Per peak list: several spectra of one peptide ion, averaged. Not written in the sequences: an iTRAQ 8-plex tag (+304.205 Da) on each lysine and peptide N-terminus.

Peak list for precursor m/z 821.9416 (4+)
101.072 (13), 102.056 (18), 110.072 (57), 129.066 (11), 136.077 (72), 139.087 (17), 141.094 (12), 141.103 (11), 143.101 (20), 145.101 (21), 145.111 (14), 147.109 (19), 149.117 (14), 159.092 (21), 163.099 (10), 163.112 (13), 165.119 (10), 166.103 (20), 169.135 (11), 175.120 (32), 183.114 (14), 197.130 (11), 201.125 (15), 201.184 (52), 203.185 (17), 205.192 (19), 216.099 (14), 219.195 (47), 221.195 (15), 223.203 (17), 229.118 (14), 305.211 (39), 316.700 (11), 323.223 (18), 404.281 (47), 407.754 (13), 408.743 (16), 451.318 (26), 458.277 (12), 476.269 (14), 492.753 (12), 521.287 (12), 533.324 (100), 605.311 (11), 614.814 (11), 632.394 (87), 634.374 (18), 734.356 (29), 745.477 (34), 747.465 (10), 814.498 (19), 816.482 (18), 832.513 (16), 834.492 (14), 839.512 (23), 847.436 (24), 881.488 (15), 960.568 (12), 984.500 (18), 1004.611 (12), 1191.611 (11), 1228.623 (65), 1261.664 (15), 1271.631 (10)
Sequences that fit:
1. VEVLSAGADDYVTKPFHIEEVMAR: 0.99
Calculated monoisotopic mass: 3283.7372 Da
Bond coverage: 16 of 23
Fragment assignments:
175.120	y1
476.269	y4
605.311	y5
734.356	y6
847.436	y7
984.500	y8
492.753	y8++
1228.623	y10
614.814	y10++
881.488	y12++
1191.611	y18++
404.281	b1
533.324	b2
632.394	b3
745.477	b4
832.513	b5
960.568	b7
1261.664	b10
814.498	b5-H2O
101.072	internal AG-CO
129.066	internal AG
183.114	internal LS-H2O
201.125	internal LS
216.099	internal SAG
229.118	internal EV
102.056	Imm-E
110.072	Imm-H
136.077	Imm-Y
305.211	tag ion

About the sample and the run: The sample under study is from Escherichia coli. Which fragmentation method? HCD.